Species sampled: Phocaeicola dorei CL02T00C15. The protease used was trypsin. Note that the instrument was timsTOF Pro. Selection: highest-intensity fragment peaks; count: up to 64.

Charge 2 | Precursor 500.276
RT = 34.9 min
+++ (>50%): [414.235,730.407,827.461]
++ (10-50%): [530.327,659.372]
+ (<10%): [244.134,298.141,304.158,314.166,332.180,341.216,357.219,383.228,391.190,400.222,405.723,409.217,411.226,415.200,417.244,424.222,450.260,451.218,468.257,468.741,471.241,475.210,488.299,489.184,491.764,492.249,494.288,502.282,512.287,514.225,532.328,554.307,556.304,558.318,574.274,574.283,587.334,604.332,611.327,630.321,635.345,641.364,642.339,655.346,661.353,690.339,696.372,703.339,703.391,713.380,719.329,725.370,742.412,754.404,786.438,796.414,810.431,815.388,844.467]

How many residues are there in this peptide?
Peptide length = 9 residues.

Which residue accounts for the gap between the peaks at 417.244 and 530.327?
The difference is 113.083, which corresponds to leucine or isoleucine (L/I), residue mass 113.084.

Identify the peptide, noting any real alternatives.
TAPAELLER
Certainty: 99%

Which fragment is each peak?
* 414.235 = y(7)^2+
* 827.461 = y(7)
* 730.407 = y(6)
* 659.372 = y(5)
* 530.327 = y(4)
* 417.244 = y(3)
* 411.226 = PAEL internal
* 298.141 = PAE internal
* 304.158 = y(2)
* 641.364 = y(5)-H2O
* 400.222 = y(3)-NH3
* 810.431 = y(7)-NH3
* 642.339 = y(5)-NH3
* 491.764 = parent-NH3^2+
* 405.723 = y(7)-NH3^2+
* 713.380 = y(6)-NH3

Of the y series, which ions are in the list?
y2, y3, y4, y5, y6 and y7.